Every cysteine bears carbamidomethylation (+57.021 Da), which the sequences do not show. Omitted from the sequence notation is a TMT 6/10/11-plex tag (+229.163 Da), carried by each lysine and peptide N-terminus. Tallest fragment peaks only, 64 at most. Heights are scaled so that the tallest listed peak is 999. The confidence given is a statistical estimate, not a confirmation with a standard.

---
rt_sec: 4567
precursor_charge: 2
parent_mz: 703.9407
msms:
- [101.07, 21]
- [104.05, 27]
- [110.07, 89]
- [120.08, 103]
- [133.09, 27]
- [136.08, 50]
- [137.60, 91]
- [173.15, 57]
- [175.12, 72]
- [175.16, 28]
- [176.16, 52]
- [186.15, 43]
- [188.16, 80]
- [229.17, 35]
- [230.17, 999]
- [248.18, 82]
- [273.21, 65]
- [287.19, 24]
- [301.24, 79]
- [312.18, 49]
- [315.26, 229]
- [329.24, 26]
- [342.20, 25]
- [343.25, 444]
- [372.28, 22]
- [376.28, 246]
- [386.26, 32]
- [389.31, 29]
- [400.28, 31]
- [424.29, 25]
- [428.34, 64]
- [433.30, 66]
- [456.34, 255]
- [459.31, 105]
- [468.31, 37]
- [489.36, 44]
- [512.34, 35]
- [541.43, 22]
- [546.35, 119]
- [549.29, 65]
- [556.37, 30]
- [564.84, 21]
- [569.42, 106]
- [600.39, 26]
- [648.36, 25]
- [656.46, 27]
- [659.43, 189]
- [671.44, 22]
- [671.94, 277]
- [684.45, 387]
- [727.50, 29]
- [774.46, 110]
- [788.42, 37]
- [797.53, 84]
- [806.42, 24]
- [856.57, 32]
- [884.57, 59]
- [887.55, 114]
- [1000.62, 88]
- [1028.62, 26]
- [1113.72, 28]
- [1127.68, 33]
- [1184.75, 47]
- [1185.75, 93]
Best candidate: LILDLSM[+15.9949]K 0.99
Modified residues: oxidation on M7
Theoretical neutral mass: 1405.8620 Da
Bonds covered: 7 of 7
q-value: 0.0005
From protein: Spermine synthase (Sms, P97355)
Location: 297-304
Organism: Mus musculus
Identified fragments: 104.05 (M immonium); 230.17 (tag ion); 315.26 (a1); 342.20 (int(ILD)); 343.25 (b1); 376.28 (y1); 428.34 (a2); 456.34 (b2); 459.31 (y2-CH4SO); 541.43 (a3); 546.35 (y3-CH4SO); 569.42 (b3); 659.43 (y4-CH4SO); 671.94 (precursor-CH4SO(2+)); 684.45 (b4); 774.46 (y5-CH4SO); 797.53 (b5); 856.57 (a6); 884.57 (b6); 887.55 (y6-CH4SO); 1000.62 (y7-CH4SO)

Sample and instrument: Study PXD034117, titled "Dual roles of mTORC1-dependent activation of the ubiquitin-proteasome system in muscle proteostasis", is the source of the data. Sample origin: Mus musculus. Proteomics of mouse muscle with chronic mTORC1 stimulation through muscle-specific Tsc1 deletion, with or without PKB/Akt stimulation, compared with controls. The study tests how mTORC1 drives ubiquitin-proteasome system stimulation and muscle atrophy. Experimental condition: material: skeletal muscle. Protein digestion was performed with trypsin. The instrument in this experiment was Q Exactive HF.